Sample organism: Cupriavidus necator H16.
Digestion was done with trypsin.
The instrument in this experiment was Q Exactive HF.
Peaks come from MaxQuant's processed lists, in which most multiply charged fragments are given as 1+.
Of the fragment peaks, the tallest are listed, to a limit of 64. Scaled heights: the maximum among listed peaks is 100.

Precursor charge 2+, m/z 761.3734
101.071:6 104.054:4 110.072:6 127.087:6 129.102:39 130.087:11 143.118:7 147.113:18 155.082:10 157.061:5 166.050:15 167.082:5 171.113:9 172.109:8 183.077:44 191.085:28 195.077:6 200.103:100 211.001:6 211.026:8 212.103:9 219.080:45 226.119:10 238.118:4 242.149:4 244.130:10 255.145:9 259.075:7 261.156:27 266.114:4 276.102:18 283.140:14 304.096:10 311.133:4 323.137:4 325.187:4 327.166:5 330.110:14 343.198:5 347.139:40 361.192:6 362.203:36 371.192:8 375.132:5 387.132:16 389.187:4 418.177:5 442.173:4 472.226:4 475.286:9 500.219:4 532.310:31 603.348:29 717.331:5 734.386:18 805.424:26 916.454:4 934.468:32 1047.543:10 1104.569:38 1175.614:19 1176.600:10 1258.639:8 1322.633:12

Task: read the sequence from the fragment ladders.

The uncharged mass of the precursor at m/z 761.3734 (2+) is 1520.732 Da.

In the y series, reading runs from the C-terminus and begins at water plus a proton (19.018):
y1 147.113: +128.095 = K
y2 261.156: +114.043 = N
y3 362.203: +101.047 = T
y4 475.286: +113.083 = L/I
y5 532.310: +57.024 = G
y6 603.348: +71.038 = A
y7 734.386: +131.038 = M
y8 805.424: +71.038 = A
y9 934.468: +129.044 = E
y10 1047.543: +113.075 = L/I
y11 1104.569: +57.026 = G
y12 1175.614: +71.045 = A
y13 1322.633: +147.019 = M(+15.99)
How far from the last y ion to MH+? 199.11 = a gap, perhaps A + Q

Start at 1.007 (a proton) and follow the b series from the N-terminus:
b2 200.103: +199.096 = a gap, perhaps A + Q
b3 347.139: +147.036 = M(+15.99)
b4 418.177: +71.038 = A
b? 717.331: +299.154 = a gap, perhaps L/I + W

Together the steps give [gap 199.096]M(+15.99)AGLEAMAGLTNK, with each open stretch written as its mass. L is written for L/I.

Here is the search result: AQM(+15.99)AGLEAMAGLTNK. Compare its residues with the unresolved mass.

199.096 Da is AQ, whose residues add up to 199.096.
The peptide's calculated mass is 1520.733 Da.

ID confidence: confident
Ion assignments:
ion	m/z
b2	200.103
internal M(+15.99)A	219.080
b2-NH3	183.077
b3	347.139
y1-H2O	129.102
y11	1104.569
y3	362.203
y9	934.468
y5	532.310
y6	603.348
internal M(+15.99)A-CO	191.085
y2	261.156
y8	805.424
y12	1175.614
y7	734.386
y1	147.113
internal QM(+15.99)	276.102
b3-NH3	330.110
b3-CH4SO	283.140
y13	1322.633
y1-NH3	130.087
y2-NH3	244.130
y10	1047.543
y4	475.286
internal GL	171.113
internal AGLE	371.192
a2	172.109
internal GL-CO	143.118
imm(Q)	101.071
b4	418.177
internal AGLT	343.198
b7	717.331
internal M(+15.99)AGL	389.187
imm(M)	104.054
internal AGL	242.149
y9-H2O	916.454